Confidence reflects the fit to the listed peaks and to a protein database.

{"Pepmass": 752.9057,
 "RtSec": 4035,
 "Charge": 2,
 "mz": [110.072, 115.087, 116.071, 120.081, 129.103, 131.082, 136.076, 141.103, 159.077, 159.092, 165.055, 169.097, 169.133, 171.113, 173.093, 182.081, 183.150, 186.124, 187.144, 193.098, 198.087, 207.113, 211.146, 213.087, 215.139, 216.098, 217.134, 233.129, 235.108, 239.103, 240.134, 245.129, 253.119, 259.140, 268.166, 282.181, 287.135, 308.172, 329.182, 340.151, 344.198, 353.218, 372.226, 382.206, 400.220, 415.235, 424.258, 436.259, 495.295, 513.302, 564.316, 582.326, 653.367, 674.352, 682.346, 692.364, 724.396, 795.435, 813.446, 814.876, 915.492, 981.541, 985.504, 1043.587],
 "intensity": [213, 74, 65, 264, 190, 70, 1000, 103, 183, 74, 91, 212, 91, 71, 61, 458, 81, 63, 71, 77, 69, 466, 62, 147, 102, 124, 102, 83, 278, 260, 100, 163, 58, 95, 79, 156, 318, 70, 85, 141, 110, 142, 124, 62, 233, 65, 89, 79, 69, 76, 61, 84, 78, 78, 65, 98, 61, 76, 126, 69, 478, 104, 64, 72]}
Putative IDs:
#1 ASGAIIGTAAPALATGY, probability 0.99
Modifications: none
Theoretical neutral mass: 1503.7933 Da
Organism: Hermetia illucens
Explained peaks: y1 at 182.08, y2 at 239.10, y3 at 340.15, y7 at 692.36, b2 at 159.08, b3 at 216.10, b4 at 287.14, b5 at 400.22, b6 at 513.30, b10 at 813.45, b12 at 981.54, y7-H2O at 674.35, b3-H2O at 198.09, b5-H2O at 382.21, b6-H2O at 495.30, b8-H2O at 653.37, b9-H2O at 724.40, b10-H2O at 795.44, a2 at 131.08, a4 at 259.14, a5 at 372.23, int AP-CO at 141.10, int AP at 169.10, int IG at 171.11, int TA at 173.09, int AAP at 240.13, int PAL at 282.18, int SGAI at 329.18, int APAL at 353.22, imm. Y at 136.08

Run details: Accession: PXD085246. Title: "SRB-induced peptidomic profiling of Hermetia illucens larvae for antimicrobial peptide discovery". The sample was prepared from Hermetia illucens. Sample conditions: material: whole larvae; time: fifth-instar larvae, 24 h after challenge; treatment: untreated control; extract: 8 M urea lysate, ultrafiltration filtrate (peptides). These peptides were analyzed without prior protease digestion. Spectra were acquired by HCD fragmentation; the instrument was Q Exactive HF-X.